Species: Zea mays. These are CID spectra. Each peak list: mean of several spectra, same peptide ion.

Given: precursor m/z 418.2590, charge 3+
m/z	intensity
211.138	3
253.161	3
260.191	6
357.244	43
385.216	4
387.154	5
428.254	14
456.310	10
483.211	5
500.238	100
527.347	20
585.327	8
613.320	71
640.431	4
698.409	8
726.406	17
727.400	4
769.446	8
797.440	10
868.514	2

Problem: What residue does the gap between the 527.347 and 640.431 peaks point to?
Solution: The gap comes to 113.084. The residue that fits is leucine or isoleucine (L/I), residue mass 113.084.

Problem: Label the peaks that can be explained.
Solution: 260.191 y2; 357.244 y3; 456.310 y4; 527.347 y5; 640.431 y6; 385.216 b3; 500.238 b4; 613.320 b5; 726.406 b6; 797.440 b7; 253.161 b2-17; 483.211 b4-17; 585.327 a5; 698.409 a6; 769.446 a7; 211.138 int(PI); 387.154 int(RDD); 727.400 b6 M+1

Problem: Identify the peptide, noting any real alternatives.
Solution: LRDDLIAVPIK (0.99)

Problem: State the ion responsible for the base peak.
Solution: mz=500.238; ion=b4; description=the first 4 residues (LRDD), charge 1+

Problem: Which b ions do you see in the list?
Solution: b3, b4, b5, b6 and b7.